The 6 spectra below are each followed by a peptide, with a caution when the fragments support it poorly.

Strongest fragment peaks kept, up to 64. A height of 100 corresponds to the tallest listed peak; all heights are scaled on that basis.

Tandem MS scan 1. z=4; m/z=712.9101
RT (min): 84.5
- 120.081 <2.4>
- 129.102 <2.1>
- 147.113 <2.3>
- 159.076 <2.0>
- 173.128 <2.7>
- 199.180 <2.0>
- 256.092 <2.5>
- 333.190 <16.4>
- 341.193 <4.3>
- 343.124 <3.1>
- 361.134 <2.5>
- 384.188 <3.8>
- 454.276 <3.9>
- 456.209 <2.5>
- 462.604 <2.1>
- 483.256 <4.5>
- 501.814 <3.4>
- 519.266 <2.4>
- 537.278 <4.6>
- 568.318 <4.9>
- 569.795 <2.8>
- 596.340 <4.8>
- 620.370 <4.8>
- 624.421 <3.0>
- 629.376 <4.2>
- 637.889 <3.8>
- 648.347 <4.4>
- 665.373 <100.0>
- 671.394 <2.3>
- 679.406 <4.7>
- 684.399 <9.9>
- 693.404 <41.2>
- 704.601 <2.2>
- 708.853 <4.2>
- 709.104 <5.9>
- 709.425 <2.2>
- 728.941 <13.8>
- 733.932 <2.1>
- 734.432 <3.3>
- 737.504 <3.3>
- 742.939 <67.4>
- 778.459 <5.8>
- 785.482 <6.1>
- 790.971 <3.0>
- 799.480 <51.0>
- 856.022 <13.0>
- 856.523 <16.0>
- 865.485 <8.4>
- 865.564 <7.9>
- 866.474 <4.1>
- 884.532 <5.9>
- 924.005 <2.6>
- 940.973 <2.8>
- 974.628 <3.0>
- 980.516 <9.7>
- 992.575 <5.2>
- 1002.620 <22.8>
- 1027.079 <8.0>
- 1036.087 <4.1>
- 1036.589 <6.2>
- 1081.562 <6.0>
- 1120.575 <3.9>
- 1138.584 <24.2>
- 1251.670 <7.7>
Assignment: LLRGLAIQHPGTQVLIGTDSIPNLH(+57.02)K (0.90)
Fragment assignments: y1-H2O 129.10; y1 147.11; int GT 159.08; a2 199.18; y5++ 333.19; y2 341.19; int GTDS 361.13; int PGTQ 384.19; y3 454.28; b13+++ 462.60; int PGTQV 483.26; b9++ 501.81; int PNLH(+57.02) 519.27; y4 568.32; y10++ 569.80; int PGTQVL 596.34; b12-H2O++ 620.37; b6 624.42; b12++ 629.38; y5-NH3 648.35; y5 665.37; b13-H2O++ 684.40; b13++ 693.40; b14-H2O++ 733.93; b14-NH3++ 734.43; b7 737.50; b14++ 742.94; y6 778.46; b15-NH3++ 790.97; b15++ 799.48; b16++ 856.02; b16++ M+1 856.52; y7 865.49; b8 865.56; y16-H2O++ 866.47; b17++ 884.53; y17++ 924.01; a9 974.63; y8 980.52; b19++ 992.58; b9 1002.62; b20-H2O++ 1027.08; b20++ 1036.09; b20++ M+1 1036.59; y9 1081.56; y10-H2O 1120.58; y10 1138.58; y11 1251.67

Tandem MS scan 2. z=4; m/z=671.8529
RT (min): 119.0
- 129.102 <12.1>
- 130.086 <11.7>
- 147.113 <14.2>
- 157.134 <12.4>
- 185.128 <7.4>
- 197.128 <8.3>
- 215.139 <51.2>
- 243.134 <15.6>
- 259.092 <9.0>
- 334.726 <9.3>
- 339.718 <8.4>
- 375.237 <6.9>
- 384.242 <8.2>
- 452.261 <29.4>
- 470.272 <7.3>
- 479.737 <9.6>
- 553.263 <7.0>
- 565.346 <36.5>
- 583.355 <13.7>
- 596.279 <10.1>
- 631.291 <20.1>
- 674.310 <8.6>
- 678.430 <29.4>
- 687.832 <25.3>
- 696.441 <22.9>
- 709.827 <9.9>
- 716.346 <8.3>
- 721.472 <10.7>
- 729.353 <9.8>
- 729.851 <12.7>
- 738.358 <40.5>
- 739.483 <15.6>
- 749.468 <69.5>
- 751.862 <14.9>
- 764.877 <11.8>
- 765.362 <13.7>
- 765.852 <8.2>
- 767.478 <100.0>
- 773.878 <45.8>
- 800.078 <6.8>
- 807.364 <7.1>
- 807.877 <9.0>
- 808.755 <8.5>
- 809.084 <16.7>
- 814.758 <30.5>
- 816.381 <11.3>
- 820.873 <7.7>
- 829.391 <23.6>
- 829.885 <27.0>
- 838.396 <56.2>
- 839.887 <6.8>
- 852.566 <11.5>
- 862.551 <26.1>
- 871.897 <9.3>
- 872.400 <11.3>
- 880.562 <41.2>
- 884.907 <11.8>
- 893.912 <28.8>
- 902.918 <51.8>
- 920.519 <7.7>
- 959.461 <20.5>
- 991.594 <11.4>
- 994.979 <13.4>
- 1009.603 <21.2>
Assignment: EIARLLALEEATLSTDLQQGYALK plus a potassium ion in place of a proton (+37.956 Da), site not determined (0.90)
Fragment assignments: y1-H2O 129.10; y1-NH3 130.09; y1 147.11; int IA-CO 157.13; int IA 185.13; a2 215.14; b2 243.13; int EE 259.09; b6-H2O++ 339.72; b7-H2O++ 375.24; b7++ 384.24; b4-H2O 452.26; b4 470.27; b5-H2O 565.35; b5 583.36; y11++ 631.29; b6-H2O 678.43; y12++ 687.83; b6 696.44; y13-H2O++ 729.35; y13-NH3++ 729.85; y13++ 738.36; a7 739.48; b7-H2O 749.47; y14-H2O++ 764.88; y14-NH3++ 765.36; b7 767.48; y14++ 773.88; y22+++ 814.76; y15-H2O++ 829.39; y15-NH3++ 829.89; y15++ 838.40; a8 852.57; b8-H2O 862.55; b8 880.56; y16-H2O++ 893.91; y16++ 902.92; y8 920.52; y17++ 959.46; b9-H2O 991.59; y18++ 994.98; b9 1009.60

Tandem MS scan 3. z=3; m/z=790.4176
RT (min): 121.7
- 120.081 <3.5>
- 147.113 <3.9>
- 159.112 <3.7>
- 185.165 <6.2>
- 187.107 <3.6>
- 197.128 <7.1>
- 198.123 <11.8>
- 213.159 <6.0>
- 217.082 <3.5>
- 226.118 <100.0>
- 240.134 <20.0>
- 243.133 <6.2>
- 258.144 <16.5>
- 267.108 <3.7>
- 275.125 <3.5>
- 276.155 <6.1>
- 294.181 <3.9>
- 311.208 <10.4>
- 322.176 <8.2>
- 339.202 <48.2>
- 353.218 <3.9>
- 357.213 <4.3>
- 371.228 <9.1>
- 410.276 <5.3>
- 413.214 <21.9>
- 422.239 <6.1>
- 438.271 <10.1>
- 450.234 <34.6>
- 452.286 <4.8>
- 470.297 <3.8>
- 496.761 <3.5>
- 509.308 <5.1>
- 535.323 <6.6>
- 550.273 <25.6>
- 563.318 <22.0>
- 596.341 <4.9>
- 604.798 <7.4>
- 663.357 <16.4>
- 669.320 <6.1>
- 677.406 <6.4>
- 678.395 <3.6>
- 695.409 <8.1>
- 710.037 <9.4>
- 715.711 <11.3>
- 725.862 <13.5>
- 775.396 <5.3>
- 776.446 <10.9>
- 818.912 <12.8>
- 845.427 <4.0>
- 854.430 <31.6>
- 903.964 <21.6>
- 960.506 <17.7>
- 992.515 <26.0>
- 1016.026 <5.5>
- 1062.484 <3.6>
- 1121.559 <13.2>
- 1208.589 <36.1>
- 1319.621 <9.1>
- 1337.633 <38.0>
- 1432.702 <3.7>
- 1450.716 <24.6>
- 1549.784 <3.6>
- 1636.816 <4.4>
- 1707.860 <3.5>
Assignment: (-18.01)-ELPQLVASVIESESEILHHEK (0.70)
Fragment assignments: y1 147.11; int SV-CO 159.11; int LV-CO 185.17; int SV 187.11; a2 197.13; int PQ-CO 198.12; int LV 213.16; int ES 217.08; int PQ 226.12; int IE 243.13; y2-H2O 258.14; int HE 267.11; int HH 275.13; y2 276.16; a3 294.18; b3 322.18; int LPQ 339.20; int VASV 357.21; int LVAS 371.23; y3 413.21; a4 422.24; int PQLV 438.27; b4 450.23; int LPQL 452.29; y8++ 496.76; int PQLVA 509.31; a5 535.32; y4 550.27; b5 563.32; int PQLVAS 596.34; y10++ 604.80; y5 663.36; y11++ 669.32; y19+++ 715.71; y12++ 725.86; y13++ 775.40; y6 776.45; y14++ 818.91; y15-H2O++ 845.43; y15++ 854.43; y16++ 903.96; y17++ 960.51; y8 992.52; y18-NH3++ 1016.03; y9 1121.56; y10 1208.59; y11-H2O 1319.62; y11 1337.63; y12-H2O 1432.70; y12 1450.72; y13 1549.78; y14 1636.82; y15 1707.86

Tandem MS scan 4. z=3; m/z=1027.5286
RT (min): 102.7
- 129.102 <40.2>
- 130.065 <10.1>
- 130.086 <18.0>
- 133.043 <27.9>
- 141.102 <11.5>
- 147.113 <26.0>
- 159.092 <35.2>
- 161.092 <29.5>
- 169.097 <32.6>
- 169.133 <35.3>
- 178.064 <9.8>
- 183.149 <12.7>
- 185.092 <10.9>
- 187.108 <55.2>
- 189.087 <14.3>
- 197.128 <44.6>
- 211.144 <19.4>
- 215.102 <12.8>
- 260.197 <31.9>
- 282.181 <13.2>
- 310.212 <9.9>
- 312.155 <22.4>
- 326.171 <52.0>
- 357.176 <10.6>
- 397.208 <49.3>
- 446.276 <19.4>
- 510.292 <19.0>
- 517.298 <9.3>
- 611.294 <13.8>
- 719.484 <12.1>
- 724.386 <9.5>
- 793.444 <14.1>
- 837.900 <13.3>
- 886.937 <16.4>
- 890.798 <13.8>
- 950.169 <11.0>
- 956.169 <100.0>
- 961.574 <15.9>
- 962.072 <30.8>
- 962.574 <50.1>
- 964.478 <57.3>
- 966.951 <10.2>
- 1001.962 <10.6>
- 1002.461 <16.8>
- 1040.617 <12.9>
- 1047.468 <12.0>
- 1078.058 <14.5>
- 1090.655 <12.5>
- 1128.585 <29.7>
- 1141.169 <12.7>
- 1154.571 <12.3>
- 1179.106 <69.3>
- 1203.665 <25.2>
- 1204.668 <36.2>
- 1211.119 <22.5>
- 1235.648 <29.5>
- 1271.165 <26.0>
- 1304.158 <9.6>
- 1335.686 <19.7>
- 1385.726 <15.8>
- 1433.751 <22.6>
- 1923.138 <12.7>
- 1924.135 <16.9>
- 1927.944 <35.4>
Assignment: DVPVEALTTVKPYC(+57.02)NEIH(+57.02)AQAQLWLK (0.25); alternatively DVPVEALTTVKPYC(+57.02)NE(+57.02)IHAQAQLWLK (0.05)
Positional isomers that this scan does not fully resolve.
Fragment assignments (first sequence): y1-H2O 129.10; y1-NH3 130.09; immonium C(cam) 133.04; y1 147.11; immonium W 159.09; a2 187.11; b2 215.10; y2 260.20; b3 312.16; int PVE 326.17; int NEI 357.18; int PVEA 397.21; y3 446.28; int PVEAL 510.29; b7 724.39; y24+++ 956.17; y15++ 964.48; y17++ 1078.06; y18++ 1128.59; y19++ 1179.11; y20++ 1235.65; y21++ 1271.17; y22++ 1335.69; y24++ 1433.75; y15 1927.94

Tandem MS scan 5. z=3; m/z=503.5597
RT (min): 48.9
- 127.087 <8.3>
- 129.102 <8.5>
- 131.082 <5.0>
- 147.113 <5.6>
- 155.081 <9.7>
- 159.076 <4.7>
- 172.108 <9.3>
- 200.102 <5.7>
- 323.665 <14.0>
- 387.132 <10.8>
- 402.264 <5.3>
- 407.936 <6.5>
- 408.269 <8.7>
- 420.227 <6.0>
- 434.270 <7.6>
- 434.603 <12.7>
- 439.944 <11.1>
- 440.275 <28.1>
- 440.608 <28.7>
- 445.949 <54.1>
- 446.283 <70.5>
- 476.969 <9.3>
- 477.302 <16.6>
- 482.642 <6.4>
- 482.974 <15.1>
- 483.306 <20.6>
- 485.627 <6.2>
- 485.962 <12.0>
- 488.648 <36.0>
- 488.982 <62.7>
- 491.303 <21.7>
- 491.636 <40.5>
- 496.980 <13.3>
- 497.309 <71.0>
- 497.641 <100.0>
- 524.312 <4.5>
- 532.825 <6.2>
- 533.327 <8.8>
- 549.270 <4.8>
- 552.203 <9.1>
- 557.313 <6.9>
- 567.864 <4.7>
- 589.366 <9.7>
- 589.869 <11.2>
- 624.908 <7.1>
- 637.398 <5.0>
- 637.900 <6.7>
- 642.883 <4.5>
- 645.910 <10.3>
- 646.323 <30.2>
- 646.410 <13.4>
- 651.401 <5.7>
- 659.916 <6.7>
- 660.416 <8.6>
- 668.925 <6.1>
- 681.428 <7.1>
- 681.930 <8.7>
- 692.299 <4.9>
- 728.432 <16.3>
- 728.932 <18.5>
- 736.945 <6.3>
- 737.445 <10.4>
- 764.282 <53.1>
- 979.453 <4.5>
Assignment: ASAQGDPDVPEC(+57.02)LK plus a sodium ion in place of a proton (+21.982 Da), site not determined (0.40)
Fragment assignments: y1-H2O 129.10; a2 131.08; y1 147.11; b2 159.08; y5++ 323.67; y3 420.23; y4 549.27; y5 646.32; b8 764.28; y8 979.45

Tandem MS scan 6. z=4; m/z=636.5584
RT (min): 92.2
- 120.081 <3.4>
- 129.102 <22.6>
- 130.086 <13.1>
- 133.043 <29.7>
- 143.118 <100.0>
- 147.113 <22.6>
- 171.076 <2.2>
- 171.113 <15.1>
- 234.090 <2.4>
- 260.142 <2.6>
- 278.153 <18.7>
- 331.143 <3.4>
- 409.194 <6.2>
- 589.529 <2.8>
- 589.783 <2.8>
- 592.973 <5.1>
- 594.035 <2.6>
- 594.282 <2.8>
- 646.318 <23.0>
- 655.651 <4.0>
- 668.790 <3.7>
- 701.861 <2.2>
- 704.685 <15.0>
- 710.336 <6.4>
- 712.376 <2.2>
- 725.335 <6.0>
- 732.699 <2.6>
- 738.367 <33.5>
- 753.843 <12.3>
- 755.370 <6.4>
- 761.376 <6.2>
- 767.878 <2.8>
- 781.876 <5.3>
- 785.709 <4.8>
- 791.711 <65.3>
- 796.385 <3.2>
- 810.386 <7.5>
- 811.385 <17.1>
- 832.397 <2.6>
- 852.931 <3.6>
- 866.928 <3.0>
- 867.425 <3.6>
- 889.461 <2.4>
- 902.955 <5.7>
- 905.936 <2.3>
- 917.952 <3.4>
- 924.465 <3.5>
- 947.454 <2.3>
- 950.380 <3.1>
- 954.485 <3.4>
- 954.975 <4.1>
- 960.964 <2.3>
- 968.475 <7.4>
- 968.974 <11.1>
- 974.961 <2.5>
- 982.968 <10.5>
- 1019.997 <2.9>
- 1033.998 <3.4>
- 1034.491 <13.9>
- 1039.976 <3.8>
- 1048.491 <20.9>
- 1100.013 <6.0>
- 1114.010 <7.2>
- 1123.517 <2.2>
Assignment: GLC(+57.02)TGC(+57.02)SRLDRTEIITFT(-18.01)AMMK (0.75); alternatively GLC(+57.02)TGC(+57.02)SRLDRTEIIT(-18.01)FTAMMK (0.10)
Positional isomers that this scan does not fully resolve.
Fragment assignments (first sequence): immonium F 120.08; y1-H2O 129.10; y1-NH3 130.09; immonium C(cam) 133.04; a2 143.12; y1 147.11; b2 171.11; y2-H2O 260.14; y2 278.15; b3 331.14; y3 409.19; y20++++ 594.04; y20++++ M+1 594.28; y18+++ 704.69; y6 710.34; y12++ 712.38; y19+++ 738.37; b13++ 753.84; y13-NH3++ 761.38; y20+++ 791.71; b14++ 810.39; y7 811.39; b15++ 866.93; b15++ M+1 867.43; y8 924.47

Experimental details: Proteins were subjected to digestion with trypsin. Fragment spectra were generated by HCD and measured on Orbitrap Exploris 480.